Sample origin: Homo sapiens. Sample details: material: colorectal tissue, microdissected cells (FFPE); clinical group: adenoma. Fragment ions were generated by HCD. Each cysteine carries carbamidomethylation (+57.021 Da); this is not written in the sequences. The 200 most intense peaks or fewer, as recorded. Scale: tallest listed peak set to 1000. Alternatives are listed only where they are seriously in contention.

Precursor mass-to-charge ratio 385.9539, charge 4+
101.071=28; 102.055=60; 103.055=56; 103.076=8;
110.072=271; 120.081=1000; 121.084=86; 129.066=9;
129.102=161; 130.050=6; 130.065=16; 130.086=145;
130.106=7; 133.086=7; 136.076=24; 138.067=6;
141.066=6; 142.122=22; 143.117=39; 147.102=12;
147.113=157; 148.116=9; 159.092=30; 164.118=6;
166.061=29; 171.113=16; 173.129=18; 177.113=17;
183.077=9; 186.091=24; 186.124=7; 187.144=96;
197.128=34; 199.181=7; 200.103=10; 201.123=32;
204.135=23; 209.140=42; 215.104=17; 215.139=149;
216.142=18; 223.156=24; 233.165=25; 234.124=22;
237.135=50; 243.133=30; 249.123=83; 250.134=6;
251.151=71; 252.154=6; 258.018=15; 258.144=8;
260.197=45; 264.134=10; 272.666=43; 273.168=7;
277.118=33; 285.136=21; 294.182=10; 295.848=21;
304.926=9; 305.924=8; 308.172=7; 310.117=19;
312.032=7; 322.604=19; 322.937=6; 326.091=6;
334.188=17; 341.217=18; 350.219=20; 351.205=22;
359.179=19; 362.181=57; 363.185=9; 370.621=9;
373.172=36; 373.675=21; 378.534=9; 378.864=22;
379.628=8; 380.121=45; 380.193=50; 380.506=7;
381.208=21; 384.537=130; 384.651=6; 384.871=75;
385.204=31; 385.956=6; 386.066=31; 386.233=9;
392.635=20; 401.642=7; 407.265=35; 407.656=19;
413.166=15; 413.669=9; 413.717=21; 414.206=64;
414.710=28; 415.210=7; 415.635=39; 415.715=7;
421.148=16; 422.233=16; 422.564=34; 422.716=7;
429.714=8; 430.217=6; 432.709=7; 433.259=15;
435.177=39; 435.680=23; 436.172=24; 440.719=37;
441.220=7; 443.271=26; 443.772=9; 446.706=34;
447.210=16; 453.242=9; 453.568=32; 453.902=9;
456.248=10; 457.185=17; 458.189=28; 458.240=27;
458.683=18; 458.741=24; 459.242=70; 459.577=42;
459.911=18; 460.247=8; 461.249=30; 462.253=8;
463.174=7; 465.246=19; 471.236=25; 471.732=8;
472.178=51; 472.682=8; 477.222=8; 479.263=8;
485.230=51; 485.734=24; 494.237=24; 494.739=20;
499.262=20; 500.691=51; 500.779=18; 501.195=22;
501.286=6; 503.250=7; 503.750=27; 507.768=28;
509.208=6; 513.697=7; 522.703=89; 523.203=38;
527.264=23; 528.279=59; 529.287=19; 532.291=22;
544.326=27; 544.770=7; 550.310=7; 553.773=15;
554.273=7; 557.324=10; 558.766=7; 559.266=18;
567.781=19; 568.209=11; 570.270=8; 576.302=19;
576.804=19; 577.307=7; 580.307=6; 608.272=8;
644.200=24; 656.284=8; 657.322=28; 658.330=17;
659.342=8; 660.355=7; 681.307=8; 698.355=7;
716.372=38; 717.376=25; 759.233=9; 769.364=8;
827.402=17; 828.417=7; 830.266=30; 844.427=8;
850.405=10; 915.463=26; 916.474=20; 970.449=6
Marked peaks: y1 = 147.11, y2 = 260.20, y3 = 407.27, y3^2 = 204.14, y4 = 544.33, y4^2 = 272.67, y5 = 659.34, y6 = 716.37, y7 = 844.43, y7^2 = 422.72, y8 = 915.46, y8^2 = 458.24, y9^2 = 507.77, y10^2 = 576.30, y11^3 = 422.23, y12^3 = 465.25, b2 = 277.12, b4 = 527.26, b4^2 = 264.13, y1-18 = 129.10, y1-17 = 130.09, y6-18 = 698.36, y7-17 = 827.40, y7-18^2 = 413.72, y7-17^2 = 414.21, y9-17^2 = 499.26, b10-18^2 = 558.77, b10-17^2 = 559.27, a2 = 249.12, precursor^4 = 385.96, int(VA-28) = 143.12, int(VA) = 171.11, int(AQ) = 200.10, int(HV-28) = 209.14, int(EL-28) = 215.14, int(LH-28) = 223.16, int(HV) = 237.14, int(EL) = 243.13, int(LH) = 251.15, int(HF) = 285.14, int(HVA) = 308.17, int(GDH) = 310.12, int(LHV) = 350.22, int(ELH-18) = 362.18, int(ELH) = 380.19, int(GDHF) = 457.19, int(ELHV) = 479.26, immonium Q = 101.07, immonium E = 102.06, immonium H = 110.07, immonium F = 120.08, immonium F M+1 = 121.08, y1 M+1 = 148.12, int(EL-28) M+1 = 216.14, int(LH) M+1 = 252.15, y4^2 M+1 = 273.17, int(ELH-18) M+1 = 363.19, y7-17^2 M+1 = 414.71, y7-17^2 M+2 = 415.21, y7-17^2 M+3 = 415.72, y8^2 M+1 = 458.74, y10^2 M+1 = 576.80, y10^2 M+2 = 577.31, y6 M+1 = 717.38, y8 M+1 = 916.47
Assignment: FELHVAQGDHFIK
Estimated confidence: 0.99
Modified residues: none
From protein: Thioredoxin domain-containing protein 5 (TXNDC5, Q8NBS9)
Organism: Homo sapiens
Measured neutral mass: 1539.786 Da
Order not shown by the fragments: none